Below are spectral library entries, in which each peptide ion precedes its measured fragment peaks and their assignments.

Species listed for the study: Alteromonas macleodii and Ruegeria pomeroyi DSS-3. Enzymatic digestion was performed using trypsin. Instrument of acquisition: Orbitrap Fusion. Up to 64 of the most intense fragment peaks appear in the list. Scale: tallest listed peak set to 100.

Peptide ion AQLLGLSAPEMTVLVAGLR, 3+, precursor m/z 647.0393
155.081(6.2)
158.092(6.8) [y1-17]
166.050(5.2)
171.112(8.6) [internal LG]
173.128(8.5) [internal LS-28]
175.119(26.2) [y1]
183.076(21.0) [b2-17]
183.149(19.6)
185.165(14.2) [internal VL-28]
199.108(13.2) [internal PE-28]
199.180(4.3)
200.103(80.1) [b2]
201.123(5.5) [internal LS]
211.144(7.6)
213.160(10.1) [internal VL]
227.102(34.9) [internal PE]
240.134(11.1)
242.150(7.9) [internal QL]
246.156(4.8)
268.165(15.2)
284.197(9.6) [internal LLG]
304.096(24.4)
311.171(8.8)
313.187(45.6) [b3]
328.198(5.7) [y3-17]
339.202(13.7)
345.224(37.9) [y3]
358.142(12.3) [internal PEM]
367.234(8.5)
370.208(4.7)
395.229(6.1)
399.237(7.8) [y4-17]
416.261(53.4) [y4]
426.270(5.5) [b4]
436.223(5.2)
441.180(17.8)
453.246(4.9)
459.190(6.0) [internal PEMT]
466.257(5.7)
483.293(6.3) [b5]
492.786(4.4)
515.330(76.2) [y5]
516.255(4.9)
533.283(35.9)
584.333(6.9) [y11-18(2+)]
593.332(6.5) [y11(2+)]
596.376(8.1) [b6]
599.248(4.5)
623.349(12.4)
628.413(100.0) [y6]
671.333(4.8)
727.480(29.1) [y7]
736.436(6.3) [b8-18]
754.452(7.9) [b8]
774.424(12.0)
828.528(32.8) [y8]
959.573(17.0) [y9]
984.560(20.6)
1088.615(8.8) [y10]
1167.660(5.2) [y11-18]
1168.653(5.4) [y11-18 isotope]
1185.666(28.5) [y11]
1194.681(6.2)
1343.735(4.4) [y13]
Estimated probability: 99%

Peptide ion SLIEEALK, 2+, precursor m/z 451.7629
155.081(1.4)
157.108(1.0)
157.133(2.8) [internal AL-28]
158.092(1.0)
173.128(100.0) [a2]
173.194(1.0)
175.119(4.1)
185.128(2.2) [internal AL]
187.144(1.4)
199.180(3.8) [internal LI-28]
201.087(14.8) [internal EA]
201.123(19.7) [b2]
215.139(6.9) [internal IE-28]
227.175(1.3) [internal LI]
231.097(1.0) [internal EE-28]
241.081(1.5) [internal EE-18]
242.186(1.8) [y2-18]
243.134(13.2) [internal IE]
259.092(4.0) [internal EE]
260.197(9.2) [y2]
263.102(1.2)
284.122(1.5)
298.166(1.1)
300.155(1.9)
312.118(4.5) [internal EEA-18]
314.170(2.1) [internal EAL]
330.129(11.2) [internal EEA]
331.233(10.0) [y3]
345.224(1.0)
351.705(1.3) [y6(2+)]
372.176(8.2) [internal IEE]
377.196(1.2)
397.208(1.5)
415.218(2.7)
425.200(1.4)
442.266(3.2) [y4-18]
443.213(14.7) [internal IEEA]
455.202(1.6)
460.276(11.5) [y4]
472.230(11.4)
474.271(1.2)
490.281(1.9)
498.340(1.3)
528.304(2.4)
543.303(5.5)
554.276(1.1) [b5-18]
556.297(2.2)
571.301(18.7)
589.318(24.7) [y5]
603.363(2.3)
640.414(1.4)
656.387(8.7)
684.382(10.5)
702.402(44.7) [y6]
718.389(3.6)
785.429(3.2)
789.428(2.8)
813.423(3.2)
Estimated probability: 99%

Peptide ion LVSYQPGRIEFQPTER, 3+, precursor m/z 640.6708
152.057(14.4)
157.133(42.9)
158.092(6.3) [y1-17]
171.113(6.0)
175.119(38.5) [y1]
185.128(27.2)
185.165(51.1) [a2]
199.180(56.6)
213.159(20.1) [b2]
223.107(13.2)
227.175(37.4)
233.128(35.4)
251.101(7.1)
260.105(20.7)
261.124(31.7)
271.147(6.5)
298.213(7.9)
316.169(6.2)
328.151(7.5) [internal PTE]
360.193(10.1)
363.199(8.0)
459.270(7.1)
473.741(8.7)
492.242(9.9)
502.261(9.3) [y4]
522.303(19.8)
547.289(31.2)
605.323(9.0)
606.328(10.0)
622.329(19.3)
637.329(9.6) [b11-17(2+)]
665.348(44.2) [y11(2+)]
720.870(7.9) [y12-17(2+)]
729.379(9.2) [y12(2+)]
733.383(15.2)
734.387(21.0)
735.868(5.9)
765.388(48.6)
777.390(7.6) [y6]
792.435(16.7)
810.908(12.8) [y13(2+)]
811.410(15.9) [y13(2+) isotope]
832.450(18.9)
833.453(30.8)
836.425(55.4)
854.425(100.0) [y14(2+)]
879.469(17.1)
880.468(21.1)
887.396(7.0)
891.414(11.8)
903.960(13.9) [y15(2+)]
910.489(6.0)
947.459(14.9)
964.484(22.3)
980.511(19.9)
981.515(22.4)
996.513(16.3)
1034.547(5.9)
1051.551(39.7)
1052.554(44.0)
1093.569(23.2)
1095.539(18.2)
1165.642(6.2)
1312.659(6.4) [y11-17]
Estimated probability: 99%

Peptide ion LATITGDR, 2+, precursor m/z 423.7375
157.133(48.1) [a2]
158.092(10.0) [y1-17]
159.076(9.5) [internal TG]
169.133(9.4)
173.092(5.5) [internal AT]
175.119(52.2) [y1]
177.102(4.9)
185.128(38.7) [b2]
185.164(4.7)
186.124(4.3)
187.072(5.5)
187.144(48.6) [internal TI-28]
196.144(19.5)
197.128(27.2) [internal TI-18]
204.134(6.3)
214.155(10.4)
215.139(16.2) [internal TI]
224.139(6.4)
240.170(7.0)
244.093(3.7)
253.093(4.7)
261.155(22.4)
268.165(14.2) [b3-18]
273.119(4.5) [y2-17]
274.187(47.9)
286.176(11.4) [b3]
301.150(8.8)
304.161(3.8)
322.671(9.7) [y6-18(2+)]
325.187(3.9)
326.170(4.8)
330.141(7.3) [y3-17]
330.676(3.6)
345.223(7.3)
347.167(18.6) [y3]
353.254(6.6)
358.190(13.9) [y7-18(2+)]
362.680(5.1)
372.187(15.5)
389.215(3.9)
390.198(21.7)
401.215(5.2)
414.235(12.4)
431.188(12.6) [y4-17]
448.215(100.0) [y4]
471.268(19.0)
490.225(9.8)
503.284(8.1)
517.273(22.9)
541.273(3.8)
561.299(31.5) [y5]
586.296(3.8)
603.308(7.4)
604.329(21.4)
605.345(5.5)
618.320(6.0)
634.351(8.1)
644.333(3.9) [y6-18]
661.348(5.0)
662.346(79.5) [y6]
672.330(8.6)
715.373(13.2) [y7-18]
721.362(5.5)
733.383(33.6) [y7]
Estimated probability: 99%